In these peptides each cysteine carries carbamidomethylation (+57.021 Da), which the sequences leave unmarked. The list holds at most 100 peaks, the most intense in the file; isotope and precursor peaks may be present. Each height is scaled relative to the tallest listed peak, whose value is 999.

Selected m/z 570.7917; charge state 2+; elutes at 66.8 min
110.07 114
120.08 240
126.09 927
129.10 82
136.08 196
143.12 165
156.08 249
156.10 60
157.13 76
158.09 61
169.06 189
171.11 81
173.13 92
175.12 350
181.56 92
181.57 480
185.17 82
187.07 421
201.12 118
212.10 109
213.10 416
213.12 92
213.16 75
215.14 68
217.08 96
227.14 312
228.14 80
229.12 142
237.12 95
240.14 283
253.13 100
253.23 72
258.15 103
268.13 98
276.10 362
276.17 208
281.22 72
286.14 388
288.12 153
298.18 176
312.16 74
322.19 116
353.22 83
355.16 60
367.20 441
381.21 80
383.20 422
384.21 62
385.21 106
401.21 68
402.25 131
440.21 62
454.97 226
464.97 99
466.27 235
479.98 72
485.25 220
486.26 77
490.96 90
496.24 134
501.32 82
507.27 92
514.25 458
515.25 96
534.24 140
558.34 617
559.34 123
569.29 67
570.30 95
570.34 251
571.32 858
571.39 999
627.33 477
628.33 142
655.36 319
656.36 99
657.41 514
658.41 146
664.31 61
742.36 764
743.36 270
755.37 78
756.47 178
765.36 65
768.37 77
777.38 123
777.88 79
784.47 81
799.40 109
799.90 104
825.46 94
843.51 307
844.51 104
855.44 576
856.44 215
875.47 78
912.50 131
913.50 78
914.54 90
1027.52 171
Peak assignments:
ion	m/z
y1 +H	156.08
y2 +G	213.10
y3 +K(ac)	383.20
y6 +DLM	742.36
y7 +L	855.44
b2 +EG	187.07
b3 +V	286.14
b5 +LD	514.25
b6 +L	627.33
b2-H2O	169.06
b3-H2O	268.13
b4-H2O	381.21
b5-H2O	496.24
a3	258.15
a5	486.26
internal-GVLD	385.21
H immonium	110.07
K(ac)-NH3 immonium	126.09
K(ac) immonium	143.12
y3 13C	384.21
b5 13C	515.25
b6 13C	628.33
y6 13C	743.36
y7 13C	856.44
Top hit: EGVLDLMK(ac)GH
Confidence: 0.99
Alternative assignments: n/a
Calculated mass: 1139.5645 Da
Mass error: +3.8 ppm
Explained intensity: 35%
From protein: Multifunctional protein URA2 (URA2, P07259)
Species: Saccharomyces cerevisiae
Peptide ends: one end was not made by the enzyme
Order not fixed by the main ion series: E1-G2

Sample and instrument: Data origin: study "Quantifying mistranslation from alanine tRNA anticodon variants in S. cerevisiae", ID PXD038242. Sample origin: Saccharomyces cerevisiae. Sample conditions: material: cells; medium: medium lacking leucine and uracil. Digestion protease: trypsin. Fragmentation: HCD; instrument: Orbitrap Eclipse.